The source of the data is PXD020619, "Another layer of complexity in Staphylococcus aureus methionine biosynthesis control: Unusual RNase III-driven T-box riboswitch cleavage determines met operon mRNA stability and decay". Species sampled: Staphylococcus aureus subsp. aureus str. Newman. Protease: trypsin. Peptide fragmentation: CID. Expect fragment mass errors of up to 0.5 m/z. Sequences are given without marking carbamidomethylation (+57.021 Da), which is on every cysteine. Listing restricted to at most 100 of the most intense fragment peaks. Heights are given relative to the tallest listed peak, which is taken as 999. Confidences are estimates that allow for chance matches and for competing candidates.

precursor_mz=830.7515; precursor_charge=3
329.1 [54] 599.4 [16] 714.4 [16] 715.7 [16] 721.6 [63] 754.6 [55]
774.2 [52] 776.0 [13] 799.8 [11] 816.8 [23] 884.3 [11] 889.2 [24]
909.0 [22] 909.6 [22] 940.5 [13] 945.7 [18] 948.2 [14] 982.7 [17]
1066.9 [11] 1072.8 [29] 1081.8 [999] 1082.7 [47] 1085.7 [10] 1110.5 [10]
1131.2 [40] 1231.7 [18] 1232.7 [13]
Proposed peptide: NDVPTFAICHGPQILIDTDDLK[+8.0142]
ID confidence: good, 90%
Could also be: none found
Calculated monoisotopic mass: 2489.2352 Da
Backbone bonds with an ion: 5 of 21
From protein: Uncharacterized protein SAV1875 (SAV1875, P0A0K0)
Protein positions: 97-118
Organism: Staphylococcus aureus
Residues the ladder does not order: N1-D2, P4-F6, A7-I8, C9-I16, D17-K22
Peak assignments: 329.1 = b3; 721.6 = y19+++; 754.6 = y20+++; 816.8 = y14++; 889.2 = b16++; 909.0 = y16++; 1072.8 = y19-H2O++; 1081.8 = y19++; 1131.2 = y20++